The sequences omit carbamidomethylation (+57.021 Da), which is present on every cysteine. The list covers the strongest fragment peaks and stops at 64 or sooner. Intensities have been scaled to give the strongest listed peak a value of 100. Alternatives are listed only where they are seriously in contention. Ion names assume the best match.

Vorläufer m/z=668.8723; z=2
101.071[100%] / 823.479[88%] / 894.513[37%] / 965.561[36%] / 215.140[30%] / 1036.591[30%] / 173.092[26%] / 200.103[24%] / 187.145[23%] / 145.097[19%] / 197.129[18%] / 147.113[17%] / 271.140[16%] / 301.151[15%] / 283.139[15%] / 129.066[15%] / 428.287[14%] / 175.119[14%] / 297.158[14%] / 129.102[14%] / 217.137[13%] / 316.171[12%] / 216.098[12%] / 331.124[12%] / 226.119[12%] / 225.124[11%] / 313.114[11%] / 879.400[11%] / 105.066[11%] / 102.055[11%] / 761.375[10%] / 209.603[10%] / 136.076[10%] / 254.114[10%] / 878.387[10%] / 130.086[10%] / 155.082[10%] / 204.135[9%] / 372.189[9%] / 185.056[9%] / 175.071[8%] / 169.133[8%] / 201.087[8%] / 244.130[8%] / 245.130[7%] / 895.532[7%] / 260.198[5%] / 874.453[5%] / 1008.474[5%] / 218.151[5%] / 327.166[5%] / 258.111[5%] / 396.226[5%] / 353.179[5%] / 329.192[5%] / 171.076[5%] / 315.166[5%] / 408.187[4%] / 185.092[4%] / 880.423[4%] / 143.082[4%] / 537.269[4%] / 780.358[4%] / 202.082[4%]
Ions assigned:
m/z 175.12: y1 +R
m/z 329.19: y3 +GP
m/z 823.48: y8
m/z 894.51: y9 +A
m/z 965.56: y10 +A
m/z 1036.59: y11 +A
m/z 173.09: b2 +TA
m/z 301.15: b3 +Q
m/z 372.19: b4 +A
m/z 155.08: b2-18
m/z 283.14: b3-18
m/z 145.10: a2
m/z 271.14: int(AQA)
m/z 396.23: int(PANL)
m/z 101.07: immonium Q
Ranking:
#1 TAQAAAPANLVGPR (99%)
Chemical formula: C57H97N19O18 | Calculated monoisotopic mass: 1335.7259 Da | Precursor mass error: +3.1 ppm | Intensity explained: 47% | Bonds covered: 7 of 13 | Precursor neutral mass: 1335.730 Da | Order not fixed by the main ion series: T1-A2, P7-V11, G12-P13

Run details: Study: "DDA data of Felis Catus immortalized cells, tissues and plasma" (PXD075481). The sample was prepared from Felis catus. Experimental condition: material: brain tissue; health: healthy. Enzyme used for proteolysis: trypsin. Acquisition: HCD on Q Exactive HF.